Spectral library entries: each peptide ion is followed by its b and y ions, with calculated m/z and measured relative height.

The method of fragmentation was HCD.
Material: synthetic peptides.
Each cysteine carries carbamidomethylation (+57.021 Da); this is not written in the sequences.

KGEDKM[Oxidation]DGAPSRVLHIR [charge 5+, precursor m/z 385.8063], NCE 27
489.304  999 y8^2+; 326.538  340 y8^3+
288.203  140 y2; 553.333  120 y10^2+
440.777  100 y7^2+; 537.619  70 y14^3+
175.119  60 y1; 430.193  60 b4
524.822  60 y9^2+; 610.847  60 y11^2+
425.262  50 y3; 213.135  30 y3^2+
369.224  30 y10^3+; 407.567  30 y11^3+
410.679  30 b7^2+; 439.190  30 b8^2+
558.288  30 b5; 315.166  20 b3
350.217  20 y9^3+; 500.921  20 b14^3+
456.579  10 y12^3+; 463.226  10 b13^3+
499.277  10 y13^3+; 684.364  10 y12^2+

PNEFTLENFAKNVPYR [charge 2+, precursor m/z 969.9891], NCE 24
435.235  999 y3; 1108.590  639 y9
1237.632  440 y10; 341.146  370 b3
648.346  370 y5; 1504.743  350 b13
847.478  330 y7; 1350.716  320 y11
776.441  310 y6; 994.547  280 y8
864.441  250 y14^2+; 799.920  240 y13^2+
831.388  240 b7; 921.463  240 y15^2+
488.214  220 b4; 1451.764  200 y12
702.346  180 b6; 212.103  110 b2
534.303  110 y4; 175.119  100 y1
589.262  90 b5; 726.386  90 y12^2+
1598.833  90 y13; 1405.675  70 b12
1092.500  50 b9

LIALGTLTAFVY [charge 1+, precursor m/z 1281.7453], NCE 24
1001.603  999 b10; 1100.671  904 b11
854.535  747 b9; 682.450  421 b7
783.497  410 b8; 569.366  389 b6
1055.577  252 y10; 984.540  95 y9
713.387  63 y6; 298.213  53 b3
411.297  42 b4; 871.456  42 y8
468.318  21 b5; 814.435  21 y7
227.175  11 b2; 428.218  11 y3

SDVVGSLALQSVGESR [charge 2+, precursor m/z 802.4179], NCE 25
946.495  999 y9; 1203.633  909 y12
302.135  809 b3; 875.458  719 y8
762.374  619 y7; 634.315  589 y6
448.215  490 y4; 1059.579  310 y10
729.378  280 b8; 1146.611  270 y11
651.854  250 y13^2+; 401.203  240 b4
262.151  220 y2; 547.283  190 y5
842.462  160 b9; 1302.701  160 y13
658.341  150 b7; 391.194  120 y3
545.257  120 b6; 458.225  110 b5
701.388  80 y14^2+; 970.520  80 b10
203.066  50 b2; 1057.552  50 b11
175.119  40 y1; 602.320  40 y12^2+
1156.621  20 b12; 1213.642  20 b13
1342.685  20 b14; 573.809  10 y11^2+